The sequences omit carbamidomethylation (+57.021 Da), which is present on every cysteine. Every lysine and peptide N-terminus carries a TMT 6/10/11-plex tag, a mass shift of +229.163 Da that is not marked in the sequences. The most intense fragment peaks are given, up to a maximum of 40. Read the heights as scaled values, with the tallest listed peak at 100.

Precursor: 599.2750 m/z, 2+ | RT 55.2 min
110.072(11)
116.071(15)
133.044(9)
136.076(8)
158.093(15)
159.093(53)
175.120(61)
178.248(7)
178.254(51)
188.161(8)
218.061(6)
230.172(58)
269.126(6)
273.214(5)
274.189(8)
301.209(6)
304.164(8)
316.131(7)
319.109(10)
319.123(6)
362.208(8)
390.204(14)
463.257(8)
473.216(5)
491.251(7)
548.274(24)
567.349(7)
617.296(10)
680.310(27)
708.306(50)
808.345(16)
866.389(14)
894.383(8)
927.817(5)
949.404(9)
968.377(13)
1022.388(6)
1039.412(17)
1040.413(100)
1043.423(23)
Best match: CTGCWER, 0.99
Modified residues: only the fixed ones | Chemical formula: C46[13C]4H77N14[15N]O15S2 | Monoisotopic mass: 1196.5270 Da | Precursor mass error: +7.1 ppm | Intensity explained: 54% | Precursor neutral mass: 1196.535 Da | Order taken from the database: none
Identified fragments: 133.044: immonium C(cam), 158.093: y1-NH3, 159.093: immonium W, 175.120: y1, 230.172: intact tag, 304.164: y2, 319.109: int. TGC, 362.208: a1, 390.204: b1, 463.257: a2, 473.216: y3-NH3, 491.251: b2, 548.274: b3, 680.310: a4, 708.306: b4, 808.345: y6, 866.389: a5, 894.383: b5

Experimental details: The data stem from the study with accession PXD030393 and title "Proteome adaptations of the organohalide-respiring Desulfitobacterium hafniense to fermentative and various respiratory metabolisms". The sample originates from Desulfitobacterium hafniense DCB-2. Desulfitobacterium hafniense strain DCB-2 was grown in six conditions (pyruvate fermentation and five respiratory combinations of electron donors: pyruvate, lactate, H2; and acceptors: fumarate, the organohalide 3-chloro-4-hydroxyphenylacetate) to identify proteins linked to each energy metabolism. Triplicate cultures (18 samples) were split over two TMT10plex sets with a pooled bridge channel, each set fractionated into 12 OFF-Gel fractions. Protease used: trypsin. Spectra were acquired by HCD fragmentation; the instrument was Orbitrap Fusion Lumos.